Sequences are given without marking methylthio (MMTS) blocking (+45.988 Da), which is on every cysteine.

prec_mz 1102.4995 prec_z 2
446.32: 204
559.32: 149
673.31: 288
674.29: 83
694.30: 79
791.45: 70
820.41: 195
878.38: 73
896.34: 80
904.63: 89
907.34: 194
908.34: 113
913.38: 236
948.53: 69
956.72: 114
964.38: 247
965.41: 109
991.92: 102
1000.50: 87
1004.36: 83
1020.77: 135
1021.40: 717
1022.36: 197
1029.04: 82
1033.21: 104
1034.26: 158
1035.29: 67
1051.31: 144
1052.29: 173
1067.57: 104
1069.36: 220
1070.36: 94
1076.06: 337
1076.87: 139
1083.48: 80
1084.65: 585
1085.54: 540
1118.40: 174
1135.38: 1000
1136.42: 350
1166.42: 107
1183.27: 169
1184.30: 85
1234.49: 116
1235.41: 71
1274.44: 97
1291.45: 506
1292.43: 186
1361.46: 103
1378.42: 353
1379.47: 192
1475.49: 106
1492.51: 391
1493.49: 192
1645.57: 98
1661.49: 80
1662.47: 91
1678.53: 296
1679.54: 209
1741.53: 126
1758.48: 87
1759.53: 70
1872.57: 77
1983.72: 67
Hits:
#1 FGSSFGENSGVNGGSFNLNQGK	99%
Calculated mass: 2202.9930 Da; Error: -3.9 ppm; Residues the ladder does not order: S4-F5, G6-E7, Q20-K22
Labelled peaks:
446.32,y4
559.32,y5
673.31,y6
674.29,y6 isotope
694.30,b7-H2O
820.41,y7
896.34,b9-NH3
907.34,y8
908.34,y8 isotope
913.38,b9 or y18++
956.72,y19++
964.38,y9
965.41,y9 isotope
1000.50,y20++
1004.36,y10-NH3
1021.40,y10
1022.36,y10 isotope
1029.04,y21++
1051.31,b11-H2O
1052.29,b11-NH3
1069.36,b11
1070.36,b11 isotope
1118.40,y11-NH3
1135.38,y11
1136.42,y11 isotope
1166.42,b12-NH3
1183.27,b12
1184.30,b12 isotope
1234.49,y12
1235.41,y12 isotope
1274.44,y13-NH3
1291.45,y13
1292.43,y13 isotope
1361.46,y14-NH3
1378.42,y14
1379.47,y14 isotope
1475.49,y15-NH3
1492.51,y15
1493.49,y15 isotope
1645.57,b17
1678.53,y17
1679.54,y17 isotope
1741.53,b18-NH3
1758.48,b18
1759.53,b18 isotope
1872.57,b19
1983.72,b20-NH3

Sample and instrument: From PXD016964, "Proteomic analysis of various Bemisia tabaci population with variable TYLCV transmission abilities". Source species: Bemisia tabaci. Digest: trypsin. Instrument = LTQ Orbitrap Velos. Fragment masses are of low resolution, good to about 0.5 m/z.